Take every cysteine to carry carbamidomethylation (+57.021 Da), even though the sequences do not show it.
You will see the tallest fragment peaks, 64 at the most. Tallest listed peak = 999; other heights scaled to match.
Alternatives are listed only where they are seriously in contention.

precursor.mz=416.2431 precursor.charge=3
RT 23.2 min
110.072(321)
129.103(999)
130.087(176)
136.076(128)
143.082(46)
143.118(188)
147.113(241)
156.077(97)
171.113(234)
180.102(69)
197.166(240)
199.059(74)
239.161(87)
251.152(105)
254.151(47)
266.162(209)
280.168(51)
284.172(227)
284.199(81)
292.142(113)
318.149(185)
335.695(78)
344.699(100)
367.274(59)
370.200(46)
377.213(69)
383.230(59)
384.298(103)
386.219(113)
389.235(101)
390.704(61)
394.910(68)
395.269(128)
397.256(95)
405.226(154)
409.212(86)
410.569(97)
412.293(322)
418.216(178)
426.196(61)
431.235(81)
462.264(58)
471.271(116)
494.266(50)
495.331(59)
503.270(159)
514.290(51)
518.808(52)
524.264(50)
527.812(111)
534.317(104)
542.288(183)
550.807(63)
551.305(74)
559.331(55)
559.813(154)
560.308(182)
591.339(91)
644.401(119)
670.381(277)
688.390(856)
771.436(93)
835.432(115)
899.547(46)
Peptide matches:
1. KIGIM[Oxidation]PGHIHK	99%
Calculated monoisotopic mass: 1245.7016 Da; Precursor error: +4.7 ppm; Bond coverage: 9 of 10; Neutral mass: 1245.707 Da; Residues whose order the peaks leave open: G3-I4
Assigned peaks:
immonium H	110.072
y1-H2O+	129.103
y1-NH3+	130.087
internal IG-CO	143.118
y1+	147.113
internal IG	171.113
internal HI	251.152
y2-H2O+	266.162
b5++	280.168
y2+	284.172
internal IGI	284.199
internal PGH	292.142
internal GIM[Oxidation]	318.149
y6++	344.699
a4+	384.298
y7-CH4SO++	386.219
precursor-CH4SO+++	394.910
b4-NH3+	395.269
y3+	397.256
internal PGHI	405.226
precursor-NH3+++	410.569
b4+	412.293
y7++	418.216
internal IGIM[Oxidation]	431.235
y9-CH4SO++	471.271
b5-CH4SO+	495.331
y9++	503.270
y10-CH4SO++	527.812
y4+	534.317
internal PGHIH	542.288
b10++	550.807
b10++ M+1	551.305
b5+	559.331
y10++	559.813
y5+	591.339
y6+	688.390
y7+	835.432
b9-CH4SO+	899.547

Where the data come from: Sample species: Homo sapiens. Note that fragmentation was by HCD.